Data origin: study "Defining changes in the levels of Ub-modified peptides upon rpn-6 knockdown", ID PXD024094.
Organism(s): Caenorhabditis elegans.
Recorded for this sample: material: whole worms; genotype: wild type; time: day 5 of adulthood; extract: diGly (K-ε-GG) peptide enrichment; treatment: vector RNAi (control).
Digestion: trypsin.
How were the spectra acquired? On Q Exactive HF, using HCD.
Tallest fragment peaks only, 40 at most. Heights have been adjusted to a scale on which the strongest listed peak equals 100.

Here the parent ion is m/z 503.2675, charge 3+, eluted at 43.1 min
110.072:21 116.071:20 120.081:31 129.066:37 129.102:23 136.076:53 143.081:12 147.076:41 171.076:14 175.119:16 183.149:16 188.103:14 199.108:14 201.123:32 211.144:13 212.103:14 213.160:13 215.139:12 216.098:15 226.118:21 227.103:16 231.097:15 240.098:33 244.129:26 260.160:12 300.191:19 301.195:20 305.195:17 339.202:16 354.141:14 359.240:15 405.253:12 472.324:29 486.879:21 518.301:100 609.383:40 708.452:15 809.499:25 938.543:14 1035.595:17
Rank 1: EQNTPETVHLIAR (0.99)
Modifications: none; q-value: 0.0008; Observed mass: 1506.781 Da; Residues the ladder does not order: E1-T4, I11-A12
What each peak is:
- 110.072: H immonium
- 175.119: y1
- 188.103: internal NT-CO
- 199.108: internal TP
- 201.123: internal TV
- 216.098: internal NT
- 227.103: internal PE
- 231.097: internal ET
- 240.098: b2-H2O
- 305.195: y5 2+
- 354.141: b3-H2O
- 359.240: y3
- 405.253: y7 2+
- 472.324: y4
- 518.301: y9 2+
- 609.383: y5
- 708.452: y6
- 809.499: y7
- 938.543: y8
- 1035.595: y9